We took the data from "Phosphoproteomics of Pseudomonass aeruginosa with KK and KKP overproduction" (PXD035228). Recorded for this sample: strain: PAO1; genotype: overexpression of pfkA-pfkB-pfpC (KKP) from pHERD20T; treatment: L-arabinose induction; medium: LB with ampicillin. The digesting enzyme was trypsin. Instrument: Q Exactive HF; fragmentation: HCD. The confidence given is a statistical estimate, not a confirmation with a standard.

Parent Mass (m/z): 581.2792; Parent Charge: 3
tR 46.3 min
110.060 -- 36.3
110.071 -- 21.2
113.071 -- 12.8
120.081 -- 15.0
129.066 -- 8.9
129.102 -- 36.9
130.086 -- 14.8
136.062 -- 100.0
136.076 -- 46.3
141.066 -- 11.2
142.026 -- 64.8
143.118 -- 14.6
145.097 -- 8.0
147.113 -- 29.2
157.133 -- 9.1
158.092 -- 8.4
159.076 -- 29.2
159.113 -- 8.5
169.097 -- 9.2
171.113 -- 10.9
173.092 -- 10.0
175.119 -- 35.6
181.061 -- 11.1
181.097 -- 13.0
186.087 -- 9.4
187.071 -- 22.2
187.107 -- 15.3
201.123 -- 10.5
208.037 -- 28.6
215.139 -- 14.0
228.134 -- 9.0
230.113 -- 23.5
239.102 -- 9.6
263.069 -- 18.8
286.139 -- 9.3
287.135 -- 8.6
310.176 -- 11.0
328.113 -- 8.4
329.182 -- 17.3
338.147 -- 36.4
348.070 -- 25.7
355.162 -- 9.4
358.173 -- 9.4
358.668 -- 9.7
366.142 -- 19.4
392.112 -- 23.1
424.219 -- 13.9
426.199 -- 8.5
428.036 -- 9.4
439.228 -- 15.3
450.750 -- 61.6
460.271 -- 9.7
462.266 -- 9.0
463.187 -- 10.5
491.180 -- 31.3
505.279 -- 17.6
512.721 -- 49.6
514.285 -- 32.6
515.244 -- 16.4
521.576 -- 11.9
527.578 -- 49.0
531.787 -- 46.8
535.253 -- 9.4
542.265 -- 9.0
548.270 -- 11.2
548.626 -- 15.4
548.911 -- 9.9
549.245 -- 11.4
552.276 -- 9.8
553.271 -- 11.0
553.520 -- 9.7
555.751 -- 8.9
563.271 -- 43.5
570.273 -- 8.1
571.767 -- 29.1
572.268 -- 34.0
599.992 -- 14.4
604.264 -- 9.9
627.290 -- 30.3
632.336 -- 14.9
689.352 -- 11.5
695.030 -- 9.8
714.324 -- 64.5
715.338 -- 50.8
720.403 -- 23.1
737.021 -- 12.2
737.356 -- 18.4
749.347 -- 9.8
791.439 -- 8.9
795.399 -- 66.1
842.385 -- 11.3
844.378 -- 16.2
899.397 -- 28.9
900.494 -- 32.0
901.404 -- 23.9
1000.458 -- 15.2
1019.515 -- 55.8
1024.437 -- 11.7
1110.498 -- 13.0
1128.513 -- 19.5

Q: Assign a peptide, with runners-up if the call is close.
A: ADVSAAVGATGQSGMTYR
Estimated probability: 99%

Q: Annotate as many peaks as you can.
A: 714.324 (y6), 136.076 (Imm-Y), 175.119 (y1), 627.290 (y5), 159.076 (a2), 899.397 (y8), 187.071 (b2), 1128.513 (y11), 515.244 (b6), 439.228 (y3), 1000.458 (y9), 1110.498 (y11-H2O), 842.385 (y7), 355.162 (b4-H2O), 286.139 (b3), 555.751 (y11-H2O^2), 426.199 (b5-H2O), 158.092 (y1-NH3), 570.273 (y4)